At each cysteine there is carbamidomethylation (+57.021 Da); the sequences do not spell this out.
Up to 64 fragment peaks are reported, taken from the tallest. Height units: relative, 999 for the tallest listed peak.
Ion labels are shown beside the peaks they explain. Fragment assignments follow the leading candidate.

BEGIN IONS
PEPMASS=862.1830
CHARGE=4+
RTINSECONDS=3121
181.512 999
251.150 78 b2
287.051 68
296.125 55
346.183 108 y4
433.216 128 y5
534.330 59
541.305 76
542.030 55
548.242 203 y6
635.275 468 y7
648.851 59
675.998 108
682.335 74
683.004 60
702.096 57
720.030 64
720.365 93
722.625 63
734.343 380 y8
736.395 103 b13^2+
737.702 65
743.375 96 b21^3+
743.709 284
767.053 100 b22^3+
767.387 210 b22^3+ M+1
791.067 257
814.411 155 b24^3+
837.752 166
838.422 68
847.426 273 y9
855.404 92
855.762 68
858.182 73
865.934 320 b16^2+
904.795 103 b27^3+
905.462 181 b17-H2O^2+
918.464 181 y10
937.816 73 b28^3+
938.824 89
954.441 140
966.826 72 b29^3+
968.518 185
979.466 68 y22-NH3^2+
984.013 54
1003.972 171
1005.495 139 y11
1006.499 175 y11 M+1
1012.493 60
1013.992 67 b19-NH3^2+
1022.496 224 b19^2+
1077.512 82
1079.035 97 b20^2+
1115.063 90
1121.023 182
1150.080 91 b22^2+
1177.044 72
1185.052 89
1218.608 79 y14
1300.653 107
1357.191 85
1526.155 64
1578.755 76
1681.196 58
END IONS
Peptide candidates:
- LHLNSFQVHNPLAGSDPTDLAAAASALVSDSGGGR	highly likely, 90%
Chemical formula: C147H233N45O51
Theoretical neutral mass: 3444.7022 Da
Precursor error: +0.2 ppm
Intensity explained: 48%
Precursor neutral mass: 3444.703 Da

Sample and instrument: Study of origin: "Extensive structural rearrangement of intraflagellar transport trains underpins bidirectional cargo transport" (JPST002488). The analysed material came from Chlamydomonas reinhardtii. Experimental condition: strain: CC-4422 (dhc1b-3, mt+); genotype: dhc1b-3 temperature-sensitive dynein-2 heavy chain mutant; material: cilia; treatment: 34 °C for 10 hours, in situ DSSO cross-linking; medium: Tris-acetate-phosphate (TAP); extract: DSSO cross-linked peptides, size exclusion chromatography fraction; fraction: SEC A4. Proteins were digested with trypsin. MS/MS acquired on Orbitrap Eclipse.